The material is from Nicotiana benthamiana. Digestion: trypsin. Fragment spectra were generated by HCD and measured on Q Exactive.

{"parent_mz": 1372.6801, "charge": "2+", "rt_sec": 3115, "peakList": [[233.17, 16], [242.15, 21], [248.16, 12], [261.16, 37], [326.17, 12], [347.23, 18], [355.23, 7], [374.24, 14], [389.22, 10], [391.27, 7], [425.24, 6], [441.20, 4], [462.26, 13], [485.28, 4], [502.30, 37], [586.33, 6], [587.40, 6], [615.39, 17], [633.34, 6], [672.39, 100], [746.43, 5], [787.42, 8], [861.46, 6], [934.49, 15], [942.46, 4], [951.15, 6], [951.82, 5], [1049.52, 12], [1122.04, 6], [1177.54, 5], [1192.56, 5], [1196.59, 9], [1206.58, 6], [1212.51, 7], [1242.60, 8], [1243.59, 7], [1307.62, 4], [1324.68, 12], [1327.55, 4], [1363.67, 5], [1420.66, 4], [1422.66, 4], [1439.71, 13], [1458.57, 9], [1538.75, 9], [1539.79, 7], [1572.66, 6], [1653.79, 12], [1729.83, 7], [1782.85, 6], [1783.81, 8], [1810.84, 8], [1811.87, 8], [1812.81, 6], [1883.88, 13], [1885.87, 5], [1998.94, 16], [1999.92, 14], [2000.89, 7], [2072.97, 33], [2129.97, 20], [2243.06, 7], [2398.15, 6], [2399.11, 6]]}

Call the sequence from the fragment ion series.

At charge 2+, a precursor m/z of 1372.6801 gives a neutral mass of 2743.346 Da.

Take water plus a proton (19.018) as the start and read the y series from the C-terminus:
y2 248.16: +229.14 = a gap that could be K + T
y3 347.23: +99.07 = V
y4 462.26: +115.03 = D
y6 672.39: +210.13 = a gap that could be L/I + P
y7 787.42: +115.03 = D
y8 934.49: +147.07 = F
y9 1049.52: +115.03 = D
y10 1196.59: +147.07 = F
y11 1324.68: +128.09 = K
y12 1439.71: +115.03 = D
y14 1653.79: +214.08 = a gap that could be D + V
y16 1883.88: +230.09 = a gap that could be E + T, or M + V
Between the last y ion and the whole peptide (MH+): 860.47 = residues not identified by this step

In the b series, reading runs from the N-terminus and begins at a proton (1.007):
b2 261.16: +260.15 = a gap that could be F + L/I
b3 374.24: +113.08 = L/I
b4 502.30: +128.06 = Q
b5 615.39: +113.09 = L/I
b6 746.43: +131.04 = M
b7 861.46: +115.03 = D
b(n) 1206.58: +345.12 = residues not identified by this step
b(n) 1420.66: +214.08 = a gap that could be D + V
b(n) 1810.84: +390.18 = residues not identified by this step

Joining the ladders at b 1206.58 and y 1653.79: 115.01 = D
Joining the ladders at b 1206.58 and y 1439.71: 99.07 = V

These singly charged ions give only part of the sequence: [260.15 Da]LQLMD[230.09 Da]DVDKFDFD[210.13 Da]DV[229.14 Da]. Mass does not tell L from I, so L stands for either.

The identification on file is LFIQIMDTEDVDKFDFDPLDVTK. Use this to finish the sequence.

260.15: LF, 260.152 by calculation
230.09: TE, 230.090 by calculation
210.13: PL, 210.137 by calculation
229.14: TK, 229.143 by calculation
The whole peptide comes to 2743.330 Da, against 2743.346 measured.

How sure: highly likely, 90%
Fragment assignments: 233.17 = a2 | 242.15 = internal IQ | 248.16 = y2 | 261.16 = b2 | 326.17 = internal DPL | 347.23 = y3 | 355.23 = internal IQI | 374.24 = b3 | 389.22 = internal FIQ | 425.24 = internal PLDV | 441.20 = internal DPLD | 462.26 = y4 | 485.28 = b4-NH3 | 502.30 = b4 | 615.39 = b5 | 672.39 = y6 | 746.43 = b6 | 787.42 = y7 | 861.46 = b7 | 934.49 = y8 | 942.46 = y16²⁺ | 1049.52 = y9 | 1122.04 = y19²⁺ | 1177.54 = y20-NH3²⁺ | 1196.59 = y10 | 1206.58 = b10 | 1242.60 = y21²⁺ | 1307.62 = y22-NH3²⁺ | 1324.68 = y11 | 1363.67 = precursor-H2O²⁺ | 1420.66 = b12 | 1422.66 = y12-NH3 | 1439.71 = y12 | 1538.75 = y13 | 1653.79 = y14 | 1782.85 = y15 | 1810.84 = b15 | 1883.88 = y16 | 1998.94 = y17 | 2072.97 = b17 | 2129.97 = y18 | 2243.06 = y19 | 2398.15 = b20